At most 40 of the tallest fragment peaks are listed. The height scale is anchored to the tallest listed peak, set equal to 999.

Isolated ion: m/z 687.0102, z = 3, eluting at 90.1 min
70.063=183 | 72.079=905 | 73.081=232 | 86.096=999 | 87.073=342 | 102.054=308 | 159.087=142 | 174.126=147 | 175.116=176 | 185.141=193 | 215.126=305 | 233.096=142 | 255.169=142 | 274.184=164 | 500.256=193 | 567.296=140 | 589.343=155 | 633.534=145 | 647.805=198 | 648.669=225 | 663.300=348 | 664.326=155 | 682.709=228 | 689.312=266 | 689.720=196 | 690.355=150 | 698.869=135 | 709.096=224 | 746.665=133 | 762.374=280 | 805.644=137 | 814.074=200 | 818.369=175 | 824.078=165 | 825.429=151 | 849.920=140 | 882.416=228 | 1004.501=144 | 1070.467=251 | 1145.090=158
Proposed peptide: ADLVDDAELLELVEMEVR, highly likely, 90%
PTMs: none; Molecular formula: C88H147N21O33S; Precursor error: -5.0 ppm; Cleavages seen: 5 of 17; Precursor neutral mass: 2058.009 Da
Interpreted peaks:
70.063=183 ? | 72.079=905 immonium V | 73.081=232 ? | 86.096=999 immonium L/I | 87.073=342 ? | 102.054=308 immonium E | 159.087=142 ? | 174.126=147 ? | 175.116=176 y1+ | 185.141=193 ? | 215.126=305 ? | 233.096=142 ? | 255.169=142 ? | 274.184=164 y2+ | 500.256=193 ? | 567.296=140 ? | 589.343=155 ? | 633.534=145 ? | 647.805=198 ? | 648.669=225 ? | 663.300=348 y5+ | 664.326=155 ? | 682.709=228 ? | 689.312=266 ? | 689.720=196 ? | 690.355=150 ? | 698.869=135 ? | 709.096=224 ? | 746.665=133 ? | 762.374=280 y6+ | 805.644=137 ? | 814.074=200 ? | 818.369=175 ? | 824.078=165 ? | 825.429=151 ? | 849.920=140 ? | 882.416=228 ? | 1004.501=144 y8+ | 1070.467=251 ? | 1145.090=158 ?

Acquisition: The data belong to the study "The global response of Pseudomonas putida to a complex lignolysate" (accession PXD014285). The analysed material came from Pseudomonas putida KT2440. Cell pellet proteins extracted, quantified by BioRad DC assay, reduced, alkylated, trypsin digested; 20 ug peptides analysed on Agilent 1290 UHPLC coupled to 6550 iFunnel Q-TOF. Sample details: strain: KT2440; material: cell pellet; time: 10 hours. The proteins were cleaved with trypsin. The data come from 6550 iFunnel Q-TOF LC/MS.